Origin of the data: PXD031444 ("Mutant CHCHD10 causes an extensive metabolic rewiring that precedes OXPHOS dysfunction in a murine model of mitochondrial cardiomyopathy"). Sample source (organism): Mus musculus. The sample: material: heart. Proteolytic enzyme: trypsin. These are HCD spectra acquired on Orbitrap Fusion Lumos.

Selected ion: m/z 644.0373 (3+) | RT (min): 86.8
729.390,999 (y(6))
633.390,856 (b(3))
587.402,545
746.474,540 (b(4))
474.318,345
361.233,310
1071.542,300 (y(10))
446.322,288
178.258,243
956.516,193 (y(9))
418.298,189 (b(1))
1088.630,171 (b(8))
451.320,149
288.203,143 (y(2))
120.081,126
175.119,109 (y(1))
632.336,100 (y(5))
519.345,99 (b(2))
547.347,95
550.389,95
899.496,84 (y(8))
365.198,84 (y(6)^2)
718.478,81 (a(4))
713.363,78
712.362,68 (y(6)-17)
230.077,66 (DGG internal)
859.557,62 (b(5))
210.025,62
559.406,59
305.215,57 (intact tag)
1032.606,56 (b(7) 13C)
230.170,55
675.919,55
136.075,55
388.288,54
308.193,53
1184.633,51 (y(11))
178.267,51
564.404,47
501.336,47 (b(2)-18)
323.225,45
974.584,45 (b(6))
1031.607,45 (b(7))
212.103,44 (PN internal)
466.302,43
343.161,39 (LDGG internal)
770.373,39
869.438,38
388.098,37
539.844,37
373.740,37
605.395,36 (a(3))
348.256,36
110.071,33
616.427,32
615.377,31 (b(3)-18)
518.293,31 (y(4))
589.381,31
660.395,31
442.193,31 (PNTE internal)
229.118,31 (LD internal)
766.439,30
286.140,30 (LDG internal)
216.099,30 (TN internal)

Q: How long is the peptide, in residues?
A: It has 15 residues.

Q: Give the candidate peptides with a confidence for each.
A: (tmtpro)-LTNILDGGIPNTELR (very strong, 99%)

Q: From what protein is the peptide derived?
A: Peroxisomal acyl-coenzyme A oxidase 2 (Acox2, Q9QXD1), residues 36 to 50.